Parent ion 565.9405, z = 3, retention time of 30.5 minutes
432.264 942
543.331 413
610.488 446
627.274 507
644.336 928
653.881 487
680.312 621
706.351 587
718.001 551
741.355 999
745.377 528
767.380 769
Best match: VDAFAM(+15.99)GDKTPDASVR (90%)
Calculated mass: 1694.7934 Da; Precursor error: +3.7 ppm; Residues whose order the peaks leave open: V1-D2, A3-K9, P11-D12, A13-R16
Matched peaks:
432.264 942 y4
543.331 413 n/a
610.488 446 n/a
627.274 507 n/a
644.336 928 y6
653.881 487 n/a
680.312 621 n/a
706.351 587 n/a
718.001 551 n/a
741.355 999 y14^2+
745.377 528 y7
767.380 769 n/a

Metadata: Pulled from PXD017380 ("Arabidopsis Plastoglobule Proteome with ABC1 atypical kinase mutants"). Sample from Arabidopsis thaliana. Digest: trypsin. Measurements were performed with Q Exactive as the instrument.